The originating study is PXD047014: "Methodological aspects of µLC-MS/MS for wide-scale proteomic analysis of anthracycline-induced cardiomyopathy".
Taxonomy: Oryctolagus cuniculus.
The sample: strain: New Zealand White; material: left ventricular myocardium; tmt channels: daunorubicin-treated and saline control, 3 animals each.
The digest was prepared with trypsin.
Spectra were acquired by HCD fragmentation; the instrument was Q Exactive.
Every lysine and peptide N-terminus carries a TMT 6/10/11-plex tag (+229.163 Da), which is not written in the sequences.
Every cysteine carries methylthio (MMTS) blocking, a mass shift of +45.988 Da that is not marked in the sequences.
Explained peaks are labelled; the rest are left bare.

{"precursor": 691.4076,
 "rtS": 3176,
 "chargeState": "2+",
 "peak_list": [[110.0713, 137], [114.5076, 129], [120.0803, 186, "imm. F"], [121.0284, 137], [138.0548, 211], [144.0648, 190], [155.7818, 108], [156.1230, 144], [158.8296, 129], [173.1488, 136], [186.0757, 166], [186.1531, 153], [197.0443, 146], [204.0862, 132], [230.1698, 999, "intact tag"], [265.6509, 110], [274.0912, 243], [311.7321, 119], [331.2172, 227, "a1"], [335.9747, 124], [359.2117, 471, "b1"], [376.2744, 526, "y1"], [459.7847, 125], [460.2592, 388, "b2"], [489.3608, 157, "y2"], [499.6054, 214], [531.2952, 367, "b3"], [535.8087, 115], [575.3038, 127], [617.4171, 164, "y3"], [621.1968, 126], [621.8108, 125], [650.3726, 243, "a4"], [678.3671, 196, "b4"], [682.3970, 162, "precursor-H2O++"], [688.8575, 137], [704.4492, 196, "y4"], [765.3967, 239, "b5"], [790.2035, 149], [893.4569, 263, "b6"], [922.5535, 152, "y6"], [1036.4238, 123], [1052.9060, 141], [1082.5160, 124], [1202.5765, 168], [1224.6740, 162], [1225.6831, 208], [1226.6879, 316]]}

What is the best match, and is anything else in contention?
ETAFSQIK (very high, 99%)

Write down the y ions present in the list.
y1, y2, y3, y4 and y6.

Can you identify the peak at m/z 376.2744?
The ion y1 accounts for m/z 376.2744: the last residue (K), charge 1+.